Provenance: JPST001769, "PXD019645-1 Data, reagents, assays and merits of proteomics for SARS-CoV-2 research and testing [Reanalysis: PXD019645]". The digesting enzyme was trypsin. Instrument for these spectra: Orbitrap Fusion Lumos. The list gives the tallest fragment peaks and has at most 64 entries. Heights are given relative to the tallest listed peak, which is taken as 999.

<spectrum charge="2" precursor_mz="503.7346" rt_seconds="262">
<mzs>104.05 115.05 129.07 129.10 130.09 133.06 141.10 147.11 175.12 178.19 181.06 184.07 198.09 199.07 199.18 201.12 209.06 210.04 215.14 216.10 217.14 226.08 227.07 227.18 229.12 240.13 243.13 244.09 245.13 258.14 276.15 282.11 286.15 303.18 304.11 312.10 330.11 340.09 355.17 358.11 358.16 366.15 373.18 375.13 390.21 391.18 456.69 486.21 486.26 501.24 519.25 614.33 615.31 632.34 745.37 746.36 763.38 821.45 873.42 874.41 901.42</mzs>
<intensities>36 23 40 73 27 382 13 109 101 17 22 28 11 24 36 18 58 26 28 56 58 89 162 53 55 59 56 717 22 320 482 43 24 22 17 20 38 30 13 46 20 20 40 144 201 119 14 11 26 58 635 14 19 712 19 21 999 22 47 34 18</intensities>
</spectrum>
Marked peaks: 175.12 y1 +R, 303.18 y2 +Q, 390.21 y3 +S, 519.25 y4 +E, 632.34 y5 +I, 763.38 y6 +M, 244.09 b2 +DQ, 375.13 b3 +M, 286.15 y2-NH3, 373.18 y3-NH3, 501.24 y4-H2O, 614.33 y5-H2O, 615.31 y5-NH3, 873.42 y7-H2O, 874.41 y7-NH3, 226.08 b2-H2O, 227.07 b2-NH3, 358.11 b3-NH3, 216.10 a2, 215.14 IE-CO internal, 217.14 MI-CO internal, 243.13 IE internal, 245.13 MI internal, 104.05 Imm-M
Top candidate: DQMIESQR - high, 99%
Modified residues: none
Explained intensity: 65%
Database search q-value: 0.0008
Neutral mass: 1005.455 Da